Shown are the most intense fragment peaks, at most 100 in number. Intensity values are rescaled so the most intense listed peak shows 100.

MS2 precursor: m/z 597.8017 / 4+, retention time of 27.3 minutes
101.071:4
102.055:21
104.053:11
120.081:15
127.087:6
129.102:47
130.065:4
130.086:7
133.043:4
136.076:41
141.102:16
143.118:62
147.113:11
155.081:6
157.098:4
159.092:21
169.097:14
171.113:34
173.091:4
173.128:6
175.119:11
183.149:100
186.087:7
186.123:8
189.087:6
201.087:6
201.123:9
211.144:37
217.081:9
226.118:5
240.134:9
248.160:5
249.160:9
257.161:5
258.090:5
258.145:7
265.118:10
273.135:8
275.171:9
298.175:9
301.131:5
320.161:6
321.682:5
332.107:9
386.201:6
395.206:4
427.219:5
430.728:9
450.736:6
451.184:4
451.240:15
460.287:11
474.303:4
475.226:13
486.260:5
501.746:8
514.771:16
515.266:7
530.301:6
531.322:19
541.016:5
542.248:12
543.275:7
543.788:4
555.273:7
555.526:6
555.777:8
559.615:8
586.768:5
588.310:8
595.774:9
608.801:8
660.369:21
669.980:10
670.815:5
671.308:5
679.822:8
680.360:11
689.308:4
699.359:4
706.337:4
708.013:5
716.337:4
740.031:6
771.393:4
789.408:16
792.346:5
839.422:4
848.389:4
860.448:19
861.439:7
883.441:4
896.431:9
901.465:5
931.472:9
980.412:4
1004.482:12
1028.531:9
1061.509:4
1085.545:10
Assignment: VAPLSEDFKGQMGPAAEEAK(cam)QK
Match confidence: 90%
Mods: carbamidomethylation on K20; Chemical formula: C103H166N28O35S; Calculated monoisotopic mass: 2387.1791 Da; Share of listed intensity explained: 49%; Observed mass: 2387.178 Da; Order not shown by the fragments: V1-A2, P3-L4, S5-E6, F8-Q11
Ions assigned: a2 (143.118); y1-H2O (129.102); b2 (171.113); y5 (660.369); imm E (102.055); y4 (531.322); y7 (860.448); y6 (789.408); y9++ (514.771); imm F (120.081); internal-PLSED (542.248); y18++ (1004.482); y3 (460.287); y1 (147.113); imm M (104.053); y10 (1085.545); y18+++ (669.980); y16++ (896.431); y9 (1028.531); internal-SED (332.107); internal-PLS (298.175); y8 (931.472); y7++ (430.728); internal-PAA (240.134); y2 (275.171); y11++ (608.801); y20++++ 2nd isotope (555.777); y15+++ (559.615); y10++ (543.275); y1-NH3 (130.086); y2-NH3 (258.145); y20++++ (555.273); y20++++ isotope (555.526); y20+++ (740.031); y6-H2O++ (386.201); y2-H2O (257.161); y5-H2O++ (321.682); internal-PLSE (427.219); internal-GPA (226.118); internal-PLSEDF (689.308); y6++ (395.206); y6-H2O (771.393); imm Q (101.071)

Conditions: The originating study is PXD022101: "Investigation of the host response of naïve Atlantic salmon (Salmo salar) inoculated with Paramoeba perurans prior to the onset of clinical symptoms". The sample derives from Salmo salar. Conditions of this sample: material: blood serum. The protease used was trypsin. Spectra were acquired by HCD fragmentation; the instrument was Q Exactive.